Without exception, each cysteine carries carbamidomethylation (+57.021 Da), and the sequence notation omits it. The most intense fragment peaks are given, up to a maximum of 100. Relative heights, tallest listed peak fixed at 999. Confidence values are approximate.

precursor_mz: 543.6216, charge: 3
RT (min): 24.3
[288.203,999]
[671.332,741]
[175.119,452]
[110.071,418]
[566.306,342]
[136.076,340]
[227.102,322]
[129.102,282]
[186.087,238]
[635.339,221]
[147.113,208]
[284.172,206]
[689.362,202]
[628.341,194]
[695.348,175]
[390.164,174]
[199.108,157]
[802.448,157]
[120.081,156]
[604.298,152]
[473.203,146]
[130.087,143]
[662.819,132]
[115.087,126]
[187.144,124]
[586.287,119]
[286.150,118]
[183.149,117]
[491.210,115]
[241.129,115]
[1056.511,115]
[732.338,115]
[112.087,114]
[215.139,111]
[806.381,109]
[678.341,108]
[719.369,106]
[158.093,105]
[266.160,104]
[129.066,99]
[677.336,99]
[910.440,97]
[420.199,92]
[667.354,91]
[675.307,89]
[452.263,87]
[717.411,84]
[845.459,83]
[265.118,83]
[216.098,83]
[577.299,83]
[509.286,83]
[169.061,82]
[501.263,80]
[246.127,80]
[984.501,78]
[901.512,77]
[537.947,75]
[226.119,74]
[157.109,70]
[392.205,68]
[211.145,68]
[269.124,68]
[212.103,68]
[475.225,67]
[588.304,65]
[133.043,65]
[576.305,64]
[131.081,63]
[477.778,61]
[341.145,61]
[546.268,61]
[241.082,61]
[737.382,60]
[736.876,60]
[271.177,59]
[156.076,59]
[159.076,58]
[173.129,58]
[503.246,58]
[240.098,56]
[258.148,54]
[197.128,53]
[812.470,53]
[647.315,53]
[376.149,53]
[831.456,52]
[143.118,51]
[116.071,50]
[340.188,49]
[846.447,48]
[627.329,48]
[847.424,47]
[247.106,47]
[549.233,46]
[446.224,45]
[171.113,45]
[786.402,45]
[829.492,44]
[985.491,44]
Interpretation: REPYEGLRPQDLR, 0.99
Chemical formula: C70H113N23O22
Calculated mass: 1627.8431 Da
Matched intensity: 35%
Bond coverage: 8 of 12
Protein match: Ankyrin repeat and IBR domain-containing protein 1 (ANKIB1, Q9P2G1)
Location: 222-234
Taxon: Homo sapiens
Precursor neutral mass: 1627.843 Da
Order taken from the database: P3-Y4, L7-R8, P9-D11
Fragment annotation: y2 (288.203), b11++ (671.332), y1 (175.119), immonium Y (136.076), y5 (628.341), internal EPY (390.164), b11-NH3++ (662.819), b2 (286.150), b6 (732.338), immonium R-NH3 (112.087), y1-NH3 (158.093), b5 (675.307), b8++ (501.263), p-NH3+++ (537.947), y1-H2O (157.109), b2-NH3 (269.124), y8++ (477.778), internal PQD (341.145), b4 (546.268), y12++ M+1 (737.382), y12++ (736.876), y2-NH3 (271.177), a5 (647.315)

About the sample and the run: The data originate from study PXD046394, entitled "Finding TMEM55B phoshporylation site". Taxonomy: Homo sapiens. Proteins were cut into peptides with trypsin. The instrument in this experiment was Orbitrap Fusion Lumos; ions were fragmented by HCD.